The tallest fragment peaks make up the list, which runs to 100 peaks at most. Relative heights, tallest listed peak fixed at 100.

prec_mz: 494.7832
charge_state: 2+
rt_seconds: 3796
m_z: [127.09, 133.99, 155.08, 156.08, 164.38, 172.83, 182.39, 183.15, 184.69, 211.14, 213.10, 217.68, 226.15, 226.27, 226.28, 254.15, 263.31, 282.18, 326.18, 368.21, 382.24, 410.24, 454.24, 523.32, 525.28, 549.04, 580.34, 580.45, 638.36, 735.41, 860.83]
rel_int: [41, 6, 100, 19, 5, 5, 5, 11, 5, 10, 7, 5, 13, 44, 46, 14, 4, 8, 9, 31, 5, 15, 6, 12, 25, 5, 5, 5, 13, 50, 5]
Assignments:
ion	m/z
y1 +H	156.08
y2 +G	213.10
y3 +L	326.18
y4 +Q	454.24
y5 +A	525.28
y6 +L	638.36
y7 +P	735.41
y7(2+)	368.21
b2 +GP	155.08
b3 +V	254.15
a2	127.09
a3	226.15
internal-PL-CO	183.15
internal-PL	211.14
internal-PLA	282.18
internal-PLAQ	410.24
internal-PLAQL	523.32
internal-PLAQLG	580.34
Candidate peptides:
- GPVPLAQLGH (prob. 0.99)
Chemical formula: C45H73N13O12
Calculated monoisotopic mass: 987.5502 Da
Share of listed intensity explained: 73%
Bonds covered: 8 of 9
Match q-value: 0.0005
Protein's organism: Chlamydomonas reinhardtii
Specificity: one end was not made by the enzyme
Residues the ladder does not order: G1-P2

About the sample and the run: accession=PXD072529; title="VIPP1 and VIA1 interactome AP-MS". Species listed for the study: Synechocystis sp. PCC 6803 and Chlamydomonas reinhardtii. The sample: extract: co-immunoprecipitation eluate, in-gel trypsin digest. Proteolysis: trypsin. Precursors were fragmented using HCD.